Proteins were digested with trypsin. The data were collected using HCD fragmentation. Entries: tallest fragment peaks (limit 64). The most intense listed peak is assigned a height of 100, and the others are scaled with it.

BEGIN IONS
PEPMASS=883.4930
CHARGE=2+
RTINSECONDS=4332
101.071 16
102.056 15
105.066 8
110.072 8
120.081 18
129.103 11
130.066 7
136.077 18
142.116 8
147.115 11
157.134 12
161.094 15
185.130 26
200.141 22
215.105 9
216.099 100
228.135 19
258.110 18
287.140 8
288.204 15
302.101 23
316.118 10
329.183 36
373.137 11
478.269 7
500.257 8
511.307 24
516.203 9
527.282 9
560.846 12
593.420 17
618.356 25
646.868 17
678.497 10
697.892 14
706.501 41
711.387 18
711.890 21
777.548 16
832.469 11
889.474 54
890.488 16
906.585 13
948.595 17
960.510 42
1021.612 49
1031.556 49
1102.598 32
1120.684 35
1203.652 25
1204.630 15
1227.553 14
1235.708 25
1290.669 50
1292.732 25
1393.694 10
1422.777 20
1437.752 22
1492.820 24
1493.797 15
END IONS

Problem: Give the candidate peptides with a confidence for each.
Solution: RPLLIIAEDVDGEALAA
Posterior probability: 99%
Competing matches: nothing close

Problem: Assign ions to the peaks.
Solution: 102.06: immonium E | 161.09: y2 | 258.11: GEA internal | 302.10: DGE internal | 316.12: AED internal | 373.14: DGEA internal | 511.31: b9^2 | 560.85: b10^2 | 593.42: b5 | 618.36: b11^2 | 646.87: b12^2 | 706.50: b6 | 711.39: b13^2 | 711.89: b13^2+i | 777.55: b7 | 906.59: b8 | 1021.61: b9 | 1120.68: b10 | 1235.71: b11 | 1292.73: b12 | 1492.82: b14

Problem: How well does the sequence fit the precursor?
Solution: Calculation gives m/z 883.4884, hence an error of +5.3 ppm.

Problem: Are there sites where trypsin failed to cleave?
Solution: None were missed.

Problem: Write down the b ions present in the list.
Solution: b5, b6, b7, b8, b9, b10, b11, b12, b13 and b14.